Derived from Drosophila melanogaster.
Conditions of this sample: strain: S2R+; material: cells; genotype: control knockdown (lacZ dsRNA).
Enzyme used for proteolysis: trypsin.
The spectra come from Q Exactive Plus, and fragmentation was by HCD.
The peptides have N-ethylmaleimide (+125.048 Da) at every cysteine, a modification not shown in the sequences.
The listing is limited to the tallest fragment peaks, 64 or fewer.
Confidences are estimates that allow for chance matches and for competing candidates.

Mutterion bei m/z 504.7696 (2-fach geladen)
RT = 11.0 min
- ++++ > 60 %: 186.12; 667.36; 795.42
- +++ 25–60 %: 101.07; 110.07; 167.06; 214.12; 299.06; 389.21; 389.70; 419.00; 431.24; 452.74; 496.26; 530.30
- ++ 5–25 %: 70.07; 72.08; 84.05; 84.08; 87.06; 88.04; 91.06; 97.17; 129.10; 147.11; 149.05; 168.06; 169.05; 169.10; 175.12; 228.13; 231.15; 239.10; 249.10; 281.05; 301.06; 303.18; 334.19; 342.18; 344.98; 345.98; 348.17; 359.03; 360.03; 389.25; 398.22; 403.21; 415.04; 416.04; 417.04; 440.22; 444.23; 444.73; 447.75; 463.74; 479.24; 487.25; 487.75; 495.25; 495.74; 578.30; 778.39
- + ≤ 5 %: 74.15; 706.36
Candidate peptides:
1. NVQHVQQR (very strong)
Chemical formula: C41H69N17O13
Bonds covered: 7 of 7
Ion assignments:
- 175.12: y1
- 303.18: y2
- 431.24: y3
- 530.30: y4
- 667.36: y5
- 334.19: y5²⁺
- 795.42: y6
- 398.22: y6²⁺
- 447.75: y7²⁺
- 214.12: b2
- 342.18: b3
- 479.24: b4
- 578.30: b5
- 778.39: y6-NH3
- 389.70: y6-NH3²⁺
- 87.06: a1
- 186.12: a2
- 496.26: parent-NH3²⁺
- 228.13: internal VQ
- 72.08: imm. V
- 84.05: imm. Q-NH3
- 101.07: imm. Q
- 110.07: imm. H